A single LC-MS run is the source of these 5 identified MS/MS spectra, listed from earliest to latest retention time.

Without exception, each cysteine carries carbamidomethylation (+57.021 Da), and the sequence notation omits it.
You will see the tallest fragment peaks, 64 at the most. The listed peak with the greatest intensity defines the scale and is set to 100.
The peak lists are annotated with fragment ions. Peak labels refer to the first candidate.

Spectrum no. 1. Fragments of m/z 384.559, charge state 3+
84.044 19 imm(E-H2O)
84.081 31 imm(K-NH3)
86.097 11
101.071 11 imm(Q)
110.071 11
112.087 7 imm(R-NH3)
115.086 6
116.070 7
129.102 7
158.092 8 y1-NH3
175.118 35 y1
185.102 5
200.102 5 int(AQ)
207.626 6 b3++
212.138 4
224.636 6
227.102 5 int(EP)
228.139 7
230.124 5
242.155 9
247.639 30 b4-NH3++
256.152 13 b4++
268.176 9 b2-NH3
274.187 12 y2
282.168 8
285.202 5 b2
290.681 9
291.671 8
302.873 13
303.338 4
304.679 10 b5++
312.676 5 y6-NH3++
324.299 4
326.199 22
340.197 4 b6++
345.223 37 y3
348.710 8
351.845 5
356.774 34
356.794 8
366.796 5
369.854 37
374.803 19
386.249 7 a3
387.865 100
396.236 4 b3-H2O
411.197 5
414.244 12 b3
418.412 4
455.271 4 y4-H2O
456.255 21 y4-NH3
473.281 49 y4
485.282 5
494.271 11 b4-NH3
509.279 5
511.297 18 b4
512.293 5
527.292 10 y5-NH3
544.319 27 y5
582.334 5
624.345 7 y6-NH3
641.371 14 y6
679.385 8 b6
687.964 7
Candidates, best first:
#1 KREPPAQAVR [firm, 99%]
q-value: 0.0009
Protein match: Striated muscle-specific serine/threonine-protein kinase (Speg, Q62407)
Precursor neutral mass: 1150.655 Da

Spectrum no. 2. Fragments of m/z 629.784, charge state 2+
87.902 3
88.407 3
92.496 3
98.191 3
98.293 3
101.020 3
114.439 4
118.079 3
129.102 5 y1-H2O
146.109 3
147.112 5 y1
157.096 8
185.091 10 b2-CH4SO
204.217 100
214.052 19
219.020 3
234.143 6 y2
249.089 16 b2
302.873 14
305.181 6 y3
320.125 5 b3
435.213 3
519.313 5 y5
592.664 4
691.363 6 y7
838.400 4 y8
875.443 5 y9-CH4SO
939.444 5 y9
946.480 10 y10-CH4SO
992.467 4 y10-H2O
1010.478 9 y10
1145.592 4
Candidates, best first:
#1 TM[Oxidation]ATM[Oxidation]GDTLASK [firm, 99%]
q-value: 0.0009
Protein match: Protein transport protein Sec16A (Sec16a, E9QAT4)
Precursor neutral mass: 1257.553 Da

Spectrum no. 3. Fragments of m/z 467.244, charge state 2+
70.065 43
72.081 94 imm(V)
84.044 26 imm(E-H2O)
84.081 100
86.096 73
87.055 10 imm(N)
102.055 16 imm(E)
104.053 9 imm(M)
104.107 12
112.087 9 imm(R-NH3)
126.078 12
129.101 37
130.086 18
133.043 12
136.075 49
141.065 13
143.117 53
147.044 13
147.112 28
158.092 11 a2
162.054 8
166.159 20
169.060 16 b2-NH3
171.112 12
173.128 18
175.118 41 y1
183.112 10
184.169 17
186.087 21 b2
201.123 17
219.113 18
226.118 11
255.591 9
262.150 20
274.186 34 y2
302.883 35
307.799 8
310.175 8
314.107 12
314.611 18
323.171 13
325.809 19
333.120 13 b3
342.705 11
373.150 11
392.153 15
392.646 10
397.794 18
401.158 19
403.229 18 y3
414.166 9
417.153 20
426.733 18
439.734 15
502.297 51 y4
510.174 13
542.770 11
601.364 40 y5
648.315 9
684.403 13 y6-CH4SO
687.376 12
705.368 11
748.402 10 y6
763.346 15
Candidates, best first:
#1 ANM[Oxidation]VVEVR [firm, 99%]
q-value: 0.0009
Protein match: Protein transport protein Sec16A (Sec16a, E9QAT4)
Precursor neutral mass: 932.473 Da

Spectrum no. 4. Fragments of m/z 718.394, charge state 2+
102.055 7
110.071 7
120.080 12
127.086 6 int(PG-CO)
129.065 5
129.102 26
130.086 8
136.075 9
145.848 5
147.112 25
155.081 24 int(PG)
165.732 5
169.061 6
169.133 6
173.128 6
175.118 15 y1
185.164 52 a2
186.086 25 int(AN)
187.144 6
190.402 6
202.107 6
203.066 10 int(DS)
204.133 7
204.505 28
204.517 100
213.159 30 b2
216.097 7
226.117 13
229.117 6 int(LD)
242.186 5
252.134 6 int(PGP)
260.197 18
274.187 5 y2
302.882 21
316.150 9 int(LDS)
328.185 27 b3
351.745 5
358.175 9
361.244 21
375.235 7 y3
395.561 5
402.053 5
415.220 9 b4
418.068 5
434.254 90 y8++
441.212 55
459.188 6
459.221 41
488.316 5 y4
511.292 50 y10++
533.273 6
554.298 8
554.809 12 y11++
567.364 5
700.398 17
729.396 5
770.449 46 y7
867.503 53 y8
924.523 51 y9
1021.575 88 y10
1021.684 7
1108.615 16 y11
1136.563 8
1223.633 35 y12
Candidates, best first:
#1 VLDSPGPPANITVR [firm, 99%]
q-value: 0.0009
Protein match: Titin (Ttn, A2ASS6)
Precursor neutral mass: 1434.773 Da

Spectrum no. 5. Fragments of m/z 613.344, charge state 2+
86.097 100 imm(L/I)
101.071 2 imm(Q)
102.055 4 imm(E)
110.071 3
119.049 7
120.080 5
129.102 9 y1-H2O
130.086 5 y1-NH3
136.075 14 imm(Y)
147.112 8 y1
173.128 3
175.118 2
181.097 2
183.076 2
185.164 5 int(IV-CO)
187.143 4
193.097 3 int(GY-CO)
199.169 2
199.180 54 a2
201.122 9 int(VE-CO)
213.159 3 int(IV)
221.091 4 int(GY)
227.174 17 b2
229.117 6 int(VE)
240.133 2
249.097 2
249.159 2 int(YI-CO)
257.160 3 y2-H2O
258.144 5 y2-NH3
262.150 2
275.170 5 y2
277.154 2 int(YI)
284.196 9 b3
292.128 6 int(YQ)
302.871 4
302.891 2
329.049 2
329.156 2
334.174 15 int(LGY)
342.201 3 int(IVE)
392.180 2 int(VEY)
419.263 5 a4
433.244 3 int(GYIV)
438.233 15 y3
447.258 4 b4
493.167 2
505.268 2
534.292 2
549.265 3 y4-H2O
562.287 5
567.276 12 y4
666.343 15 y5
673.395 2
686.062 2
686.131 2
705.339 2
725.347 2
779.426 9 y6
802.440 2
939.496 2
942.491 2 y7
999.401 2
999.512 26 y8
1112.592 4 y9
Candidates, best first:
#1 ILGYIVEYQK [firm, 99%]
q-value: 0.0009
Protein match: Titin (Ttn, A2ASS6)
Precursor neutral mass: 1224.673 Da

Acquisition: Species sampled: Mus musculus. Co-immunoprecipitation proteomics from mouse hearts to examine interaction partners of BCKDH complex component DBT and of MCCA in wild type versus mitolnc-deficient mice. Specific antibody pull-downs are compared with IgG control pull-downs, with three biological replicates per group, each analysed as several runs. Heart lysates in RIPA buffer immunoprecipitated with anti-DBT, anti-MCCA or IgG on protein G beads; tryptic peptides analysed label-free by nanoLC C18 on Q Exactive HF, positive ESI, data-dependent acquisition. Recorded for this sample: genotype: wild type; treatment: anti-DBT antibody pull-down. Digestion enzyme: trypsin. Fragmentation method: HCD.